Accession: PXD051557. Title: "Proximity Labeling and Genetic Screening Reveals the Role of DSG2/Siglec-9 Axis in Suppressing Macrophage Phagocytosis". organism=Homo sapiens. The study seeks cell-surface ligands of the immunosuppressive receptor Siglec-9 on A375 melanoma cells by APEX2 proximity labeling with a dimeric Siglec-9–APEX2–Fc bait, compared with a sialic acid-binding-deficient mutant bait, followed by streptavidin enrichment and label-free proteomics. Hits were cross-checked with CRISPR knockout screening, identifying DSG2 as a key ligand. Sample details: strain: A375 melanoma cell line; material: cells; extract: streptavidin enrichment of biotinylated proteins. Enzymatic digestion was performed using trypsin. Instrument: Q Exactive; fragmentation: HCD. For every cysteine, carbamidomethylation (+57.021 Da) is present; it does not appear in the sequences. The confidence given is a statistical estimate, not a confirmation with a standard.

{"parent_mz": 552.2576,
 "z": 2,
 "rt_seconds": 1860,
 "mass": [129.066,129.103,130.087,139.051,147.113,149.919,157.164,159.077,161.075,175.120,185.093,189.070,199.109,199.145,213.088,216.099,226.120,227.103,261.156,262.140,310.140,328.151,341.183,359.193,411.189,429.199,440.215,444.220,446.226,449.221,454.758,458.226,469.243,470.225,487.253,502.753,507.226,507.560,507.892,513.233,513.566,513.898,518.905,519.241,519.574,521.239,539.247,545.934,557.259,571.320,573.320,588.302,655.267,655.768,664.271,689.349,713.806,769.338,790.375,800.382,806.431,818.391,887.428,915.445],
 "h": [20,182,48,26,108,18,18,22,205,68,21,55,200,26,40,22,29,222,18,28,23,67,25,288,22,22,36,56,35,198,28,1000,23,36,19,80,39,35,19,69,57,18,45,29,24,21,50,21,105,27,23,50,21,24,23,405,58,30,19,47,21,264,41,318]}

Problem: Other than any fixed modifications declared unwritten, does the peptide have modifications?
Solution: The answer is no.

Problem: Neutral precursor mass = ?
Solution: 1102.501 Da, obtained as 2 × (m/z − 1.00728).

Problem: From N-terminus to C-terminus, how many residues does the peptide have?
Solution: 10 residues in total.

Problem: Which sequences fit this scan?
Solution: GMPETTQPDK
Confidence in the match: 0.99

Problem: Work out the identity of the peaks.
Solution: y8^2 (458.226), y6 (689.349), y8 (915.445), y3 (359.193), y7 (818.391), internal PE (227.103), a2 (161.075), internal PE-CO (199.109), y8-H2O^2 (449.221), y1-H2O (129.103), y1 (147.113), internal PETTQ (557.259), internal PET (328.151), b2 (189.070), y5 (588.302), y1-NH3 (130.087), y7-H2O (800.382), internal PD (213.088), y4-NH3 (470.225), internal QP (226.120), y2 (262.140), y3-H2O (341.183), internal PET-H2O (310.140), y4-H2O (469.243), internal PETT (429.199), internal PD-CO (185.093), y4 (487.253)

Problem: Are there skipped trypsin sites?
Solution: There are none.